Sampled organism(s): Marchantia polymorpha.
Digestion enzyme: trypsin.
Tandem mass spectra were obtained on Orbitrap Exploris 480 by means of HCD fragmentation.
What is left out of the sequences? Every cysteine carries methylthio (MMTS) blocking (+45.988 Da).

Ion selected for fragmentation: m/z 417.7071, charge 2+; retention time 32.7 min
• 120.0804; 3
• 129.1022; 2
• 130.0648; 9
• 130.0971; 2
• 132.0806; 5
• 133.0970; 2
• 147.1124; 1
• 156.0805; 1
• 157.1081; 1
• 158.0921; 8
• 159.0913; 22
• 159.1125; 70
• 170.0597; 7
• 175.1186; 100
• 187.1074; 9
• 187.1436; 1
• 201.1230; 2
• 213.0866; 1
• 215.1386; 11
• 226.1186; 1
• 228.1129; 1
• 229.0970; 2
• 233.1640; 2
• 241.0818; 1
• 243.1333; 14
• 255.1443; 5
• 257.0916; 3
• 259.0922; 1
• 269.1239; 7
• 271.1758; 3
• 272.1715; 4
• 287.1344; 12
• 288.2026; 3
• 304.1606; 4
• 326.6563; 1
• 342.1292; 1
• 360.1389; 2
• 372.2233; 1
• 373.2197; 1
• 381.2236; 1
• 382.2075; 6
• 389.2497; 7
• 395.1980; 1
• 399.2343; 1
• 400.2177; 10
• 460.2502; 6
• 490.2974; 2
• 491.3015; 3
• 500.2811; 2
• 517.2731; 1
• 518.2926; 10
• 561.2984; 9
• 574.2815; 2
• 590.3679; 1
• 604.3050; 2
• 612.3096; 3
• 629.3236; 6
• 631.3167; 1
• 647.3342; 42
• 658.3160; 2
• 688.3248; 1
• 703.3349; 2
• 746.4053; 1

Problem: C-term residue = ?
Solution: That is arginine (R).

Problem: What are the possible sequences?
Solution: WSTSTPR (0.98)

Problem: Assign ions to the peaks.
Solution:
157.1081	y1-H2O+
158.0921	y1-NH3+
159.0913	immonium W
175.1186	y1+
255.1443	y2-NH3+
272.1715	y2+
373.2197	y3+
460.2502	y4+
561.2984	y5+
Probably co-isolated: SVEETLR (2+), giving b2+ 187.1074, y2+ 288.2026, y3+ 389.2497, y4+ 518.2926, y5+ 647.3342, y6+ 746.4053